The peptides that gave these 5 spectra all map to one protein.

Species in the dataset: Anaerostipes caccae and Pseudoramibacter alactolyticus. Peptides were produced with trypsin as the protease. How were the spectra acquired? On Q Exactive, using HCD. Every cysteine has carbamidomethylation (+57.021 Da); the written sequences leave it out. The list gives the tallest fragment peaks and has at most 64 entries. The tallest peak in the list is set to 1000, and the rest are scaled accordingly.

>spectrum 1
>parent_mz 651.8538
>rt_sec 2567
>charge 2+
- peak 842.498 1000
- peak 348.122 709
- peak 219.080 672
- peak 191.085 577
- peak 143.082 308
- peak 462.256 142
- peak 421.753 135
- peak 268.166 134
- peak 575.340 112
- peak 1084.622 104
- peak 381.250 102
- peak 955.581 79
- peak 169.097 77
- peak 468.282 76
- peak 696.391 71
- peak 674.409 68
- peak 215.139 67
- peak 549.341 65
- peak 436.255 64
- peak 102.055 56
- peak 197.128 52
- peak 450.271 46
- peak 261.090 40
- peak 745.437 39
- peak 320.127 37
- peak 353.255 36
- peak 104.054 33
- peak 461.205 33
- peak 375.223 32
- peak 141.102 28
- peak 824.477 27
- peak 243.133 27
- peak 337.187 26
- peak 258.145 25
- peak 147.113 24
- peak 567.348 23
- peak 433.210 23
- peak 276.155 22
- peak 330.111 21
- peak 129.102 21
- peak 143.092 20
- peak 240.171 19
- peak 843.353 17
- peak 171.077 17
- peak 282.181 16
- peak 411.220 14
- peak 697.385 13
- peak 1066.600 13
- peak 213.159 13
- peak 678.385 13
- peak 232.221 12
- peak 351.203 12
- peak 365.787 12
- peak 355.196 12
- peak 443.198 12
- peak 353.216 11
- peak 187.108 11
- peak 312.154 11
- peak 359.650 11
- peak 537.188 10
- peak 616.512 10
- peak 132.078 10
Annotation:
147.113 → y1 +K
276.155 → y2 +E
375.223 → y3 +V
462.256 → y4 +S
575.340 → y5 +L
674.409 → y6 +V
842.498 → y8 +PA
421.753 → y8²⁺
955.581 → y9 +I
1084.622 → y10 +E
219.080 → b2 +SM
348.122 → b3 +E
461.205 → b4 +I
129.102 → y1-H2O
258.145 → y2-H2O
330.111 → b3-H2O
443.198 → b4-H2O
191.085 → a2
320.127 → a3
433.210 → a4
141.102 → PA-CO internal
169.097 → PA internal
187.108 → SV internal
213.159 → VL internal
215.139 → EI-CO internal
243.133 → EI internal
261.090 → ME internal
268.166 → PAV internal
282.181 → IPA internal
381.250 → IPAV internal
468.282 → PAVLS internal
567.348 → PAVLSV internal
102.055 → E immonium
104.054 → M immonium
Rank 1: SMEIPAVLSVEK (99%)

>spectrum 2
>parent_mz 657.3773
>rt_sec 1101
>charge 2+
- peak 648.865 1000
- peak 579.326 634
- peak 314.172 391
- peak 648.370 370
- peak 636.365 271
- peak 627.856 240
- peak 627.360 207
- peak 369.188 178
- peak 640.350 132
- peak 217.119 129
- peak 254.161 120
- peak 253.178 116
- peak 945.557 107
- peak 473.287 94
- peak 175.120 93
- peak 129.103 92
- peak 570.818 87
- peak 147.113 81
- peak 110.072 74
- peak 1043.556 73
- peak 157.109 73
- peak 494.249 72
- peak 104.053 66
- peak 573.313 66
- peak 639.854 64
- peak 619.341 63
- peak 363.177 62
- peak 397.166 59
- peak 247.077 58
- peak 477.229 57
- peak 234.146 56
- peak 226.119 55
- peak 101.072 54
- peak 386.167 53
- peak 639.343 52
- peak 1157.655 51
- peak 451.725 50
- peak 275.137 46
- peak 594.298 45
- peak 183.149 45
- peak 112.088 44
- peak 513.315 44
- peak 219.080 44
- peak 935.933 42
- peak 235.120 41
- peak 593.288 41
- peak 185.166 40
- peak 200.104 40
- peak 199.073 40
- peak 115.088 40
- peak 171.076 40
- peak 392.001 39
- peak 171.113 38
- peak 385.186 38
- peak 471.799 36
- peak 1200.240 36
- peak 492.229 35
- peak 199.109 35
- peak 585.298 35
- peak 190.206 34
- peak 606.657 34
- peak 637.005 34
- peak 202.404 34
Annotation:
175.120 → y1 +R
513.315 → y4 +PQL
945.557 → y7 +IYR
473.287 → y7²⁺
1157.655 → y9 +PD
579.326 → y9²⁺
254.161 → b2 +RP
369.188 → b3 +D
157.109 → y1-H2O
1043.556 → y8-NH3
570.818 → y9-NH3²⁺
314.172 → b5-H2O²⁺
648.370 → precursor-H2O²⁺
648.865 → precursor-NH3²⁺
226.119 → PQ internal
101.072 → Q immonium
112.088 → R-NH3 immonium
Rank 1: RPDIYRPQLR (95%)

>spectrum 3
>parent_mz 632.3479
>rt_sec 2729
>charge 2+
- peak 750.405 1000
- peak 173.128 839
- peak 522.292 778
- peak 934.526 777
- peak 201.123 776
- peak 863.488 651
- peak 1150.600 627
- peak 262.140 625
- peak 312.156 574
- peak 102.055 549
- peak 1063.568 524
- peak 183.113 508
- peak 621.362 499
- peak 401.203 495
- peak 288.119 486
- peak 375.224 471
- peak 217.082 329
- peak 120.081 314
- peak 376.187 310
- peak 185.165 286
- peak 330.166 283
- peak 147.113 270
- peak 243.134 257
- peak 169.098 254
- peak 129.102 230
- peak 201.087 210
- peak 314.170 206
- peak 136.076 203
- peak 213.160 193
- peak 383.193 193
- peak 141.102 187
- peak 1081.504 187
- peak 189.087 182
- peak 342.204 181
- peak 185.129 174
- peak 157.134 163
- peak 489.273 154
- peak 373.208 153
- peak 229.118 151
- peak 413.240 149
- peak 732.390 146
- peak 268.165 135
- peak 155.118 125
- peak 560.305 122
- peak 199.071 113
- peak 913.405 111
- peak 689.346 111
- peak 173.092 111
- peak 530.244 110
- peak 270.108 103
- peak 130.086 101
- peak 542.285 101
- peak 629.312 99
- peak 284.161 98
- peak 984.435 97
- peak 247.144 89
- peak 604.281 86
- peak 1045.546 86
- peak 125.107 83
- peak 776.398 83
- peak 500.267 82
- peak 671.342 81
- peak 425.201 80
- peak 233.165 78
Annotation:
147.113 → y1 +K
262.140 → y2 +D
375.224 → y3 +I
522.292 → y4 +F
621.362 → y5 +V
750.405 → y6 +E
863.488 → y7 +I
934.526 → y8 +A
1063.568 → y9 +E
1150.600 → y10 +S
201.123 → b2 +LS
330.166 → b3 +E
401.203 → b4 +A
129.102 → y1-H2O
130.086 → y1-NH3
732.390 → y6-H2O
183.113 → b2-H2O
312.156 → b3-H2O
383.193 → b4-H2O
173.128 → a2
373.208 → a4
157.134 → AI-CO internal
173.092 → EA-CO internal
185.129 → AI internal
189.087 → SE-CO internal
199.071 → SE-H2O internal
201.087 → EA internal
217.082 → SE internal
229.118 → EV internal
243.134 → IE internal
247.144 → VF internal
270.108 → SEA-H2O internal
288.119 → SEA internal
314.170 → EAI internal
342.204 → IEV internal
376.187 → EVF internal
413.240 → AIEV internal
489.273 → IEVF internal
102.055 → E immonium
120.081 → F immonium
Rank 1: LSEAIEVFIDK (99%)

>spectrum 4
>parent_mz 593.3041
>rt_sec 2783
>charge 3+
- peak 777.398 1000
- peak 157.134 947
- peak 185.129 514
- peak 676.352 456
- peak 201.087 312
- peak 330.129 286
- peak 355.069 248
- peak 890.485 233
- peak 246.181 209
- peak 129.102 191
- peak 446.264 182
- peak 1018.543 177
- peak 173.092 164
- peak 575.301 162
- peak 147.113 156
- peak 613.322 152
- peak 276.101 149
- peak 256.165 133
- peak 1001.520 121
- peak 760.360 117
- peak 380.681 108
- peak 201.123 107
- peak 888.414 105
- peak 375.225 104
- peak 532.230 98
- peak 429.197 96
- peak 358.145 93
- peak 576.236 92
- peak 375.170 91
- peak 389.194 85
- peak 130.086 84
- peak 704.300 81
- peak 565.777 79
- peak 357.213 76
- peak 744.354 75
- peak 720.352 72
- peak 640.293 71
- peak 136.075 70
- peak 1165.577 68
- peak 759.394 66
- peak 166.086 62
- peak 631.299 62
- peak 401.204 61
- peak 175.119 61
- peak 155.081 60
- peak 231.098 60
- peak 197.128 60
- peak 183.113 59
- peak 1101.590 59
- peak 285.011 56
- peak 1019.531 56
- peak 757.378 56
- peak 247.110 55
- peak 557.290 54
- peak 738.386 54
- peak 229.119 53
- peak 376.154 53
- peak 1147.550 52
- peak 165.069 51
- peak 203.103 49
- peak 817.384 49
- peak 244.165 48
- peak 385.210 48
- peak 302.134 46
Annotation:
147.113 → y1 +K
246.181 → y2 +V
375.225 → y3 +E
446.264 → y4 +A
575.301 → y5 +E
676.352 → y6 +T
777.398 → y7 +T
890.485 → y8 +L
1018.543 → y9 +Q
1165.577 → y10 +M(+15.99)
185.129 → b2 +AL
256.165 → b3 +A
385.210 → b4 +E
613.322 → b6 +EV
760.360 → b7 +M(+15.99)
888.414 → b8 +Q
129.102 → y1-H2O
130.086 → y1-NH3
357.213 → y3-H2O
557.290 → y5-H2O
759.394 → y7-H2O
1001.520 → y9-NH3
157.134 → a2
173.092 → AE-CO internal
201.087 → AE internal
201.123 → EV-CO internal
203.103 → TT internal
229.119 → EV internal
231.098 → TE internal
247.110 → VM(+15.99) internal
276.101 → M(+15.99)Q internal
302.134 → TEA internal
330.129 → AEE internal
358.145 → EVM(+15.99)-H2O internal
375.170 → VM(+15.99)Q internal
376.154 → EVM(+15.99) internal
429.197 → AEEV internal
Rank 1: ALAEEVM(+15.99)QLTTEAEVK (99%)

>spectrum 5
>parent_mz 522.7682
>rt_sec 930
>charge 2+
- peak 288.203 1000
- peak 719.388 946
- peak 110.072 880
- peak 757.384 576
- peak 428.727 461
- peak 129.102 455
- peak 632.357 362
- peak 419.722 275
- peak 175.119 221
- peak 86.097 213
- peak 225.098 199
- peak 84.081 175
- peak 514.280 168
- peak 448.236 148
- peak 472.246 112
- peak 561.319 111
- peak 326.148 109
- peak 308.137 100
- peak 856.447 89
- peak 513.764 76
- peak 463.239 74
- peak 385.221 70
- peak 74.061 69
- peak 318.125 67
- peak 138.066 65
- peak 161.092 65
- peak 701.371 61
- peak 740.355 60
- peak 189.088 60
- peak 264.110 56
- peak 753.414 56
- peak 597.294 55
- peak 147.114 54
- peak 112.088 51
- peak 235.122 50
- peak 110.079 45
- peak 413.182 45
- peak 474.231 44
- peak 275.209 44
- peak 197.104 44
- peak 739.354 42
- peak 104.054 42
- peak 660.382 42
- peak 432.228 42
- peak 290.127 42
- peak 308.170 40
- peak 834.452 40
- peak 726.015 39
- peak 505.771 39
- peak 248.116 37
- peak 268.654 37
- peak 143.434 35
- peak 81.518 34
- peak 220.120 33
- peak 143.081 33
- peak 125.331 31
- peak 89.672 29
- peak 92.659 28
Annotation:
175.119 → y1 +R
448.236 → y3 +IC
561.319 → y4 +I
632.357 → y5 +A
719.388 → y6 +S
856.447 → y7 +H
428.727 → y7²⁺
472.246 → y8²⁺ +S
189.088 → b2 +TS
326.148 → b3 +H
413.182 → b4 +S
597.294 → b6 +AI
318.125 → y2-NH3
308.170 → y5-NH3²⁺
701.371 → y6-H2O
419.722 → y7-H2O²⁺
463.239 → y8-H2O²⁺
308.137 → b3-H2O
74.061 → a1
161.092 → a2
513.764 → precursor-H2O²⁺
197.104 → SH-CO internal
225.098 → SH internal
86.097 → L/I immonium
110.072 → H immonium
112.088 → R-NH3 immonium
Rank 1: TSHSAIICR (99%)

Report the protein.
Phosphoenolpyruvate-protein phosphotransferase (ptsP, B0MJA7, Anaerostipes caccae).

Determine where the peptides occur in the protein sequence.
LSEAIEVFIDK (41-51), TSHSAIICR (185-193), SMEIPAVLSVEK (194-205), RPDIYRPQLR (364-373), ALAEEVMQLTTEAEVK (545-560).

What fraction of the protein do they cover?
Of the 569 residues in the protein, the peptides cover 58, or 10%.